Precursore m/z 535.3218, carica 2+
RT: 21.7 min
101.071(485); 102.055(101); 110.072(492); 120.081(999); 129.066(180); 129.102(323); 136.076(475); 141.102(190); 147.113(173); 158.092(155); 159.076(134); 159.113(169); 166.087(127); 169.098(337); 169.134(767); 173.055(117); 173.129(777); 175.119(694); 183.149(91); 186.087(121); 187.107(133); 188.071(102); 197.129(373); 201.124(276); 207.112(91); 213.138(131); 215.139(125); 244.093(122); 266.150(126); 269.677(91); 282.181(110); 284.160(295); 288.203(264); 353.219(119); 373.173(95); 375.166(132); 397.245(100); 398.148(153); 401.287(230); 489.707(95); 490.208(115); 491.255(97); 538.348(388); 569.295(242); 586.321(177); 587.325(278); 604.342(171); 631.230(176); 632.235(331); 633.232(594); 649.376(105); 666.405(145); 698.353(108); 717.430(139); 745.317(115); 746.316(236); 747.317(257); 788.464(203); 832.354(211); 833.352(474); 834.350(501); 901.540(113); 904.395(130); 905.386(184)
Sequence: PAIAIIGTGTR
P(correct): 99%
PTMs: none
Elemental formula: C47H84N14O14
Monoisotopic mass: 1068.6291 Da
Mass error: -0.1 ppm
Bond coverage: 6 of 10
Observed mass: 1068.629 Da
Cleavage: one end was not made by the enzyme
What each peak is: 141.102 (a(2)), 158.092 (y(1)-NH3), 169.098 (b(2)), 175.119 (y(1)), 282.181 (b(3)), 353.219 (b(4)), 491.255 (y(5)), 604.342 (y(6)), 717.430 (y(7)), 788.464 (y(8)), 901.540 (y(9))

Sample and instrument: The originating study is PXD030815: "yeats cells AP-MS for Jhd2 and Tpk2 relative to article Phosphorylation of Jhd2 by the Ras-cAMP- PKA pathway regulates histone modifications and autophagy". Organism: Saccharomyces cerevisiae. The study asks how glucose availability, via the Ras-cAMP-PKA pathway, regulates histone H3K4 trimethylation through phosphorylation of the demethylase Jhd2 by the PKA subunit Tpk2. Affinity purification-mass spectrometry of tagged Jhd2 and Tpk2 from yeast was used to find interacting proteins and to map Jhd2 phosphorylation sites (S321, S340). Experimental condition: material: affinity-purified protein complexes from cell lysate; medium: YPD rich medium; time: grown to OD600 1.0; extract: anti-FLAG or IgG bead affinity purification, on-bead trypsin digest. Protease: trypsin. Peptides were fragmented with HCD and the spectra were recorded on Q Exactive HF.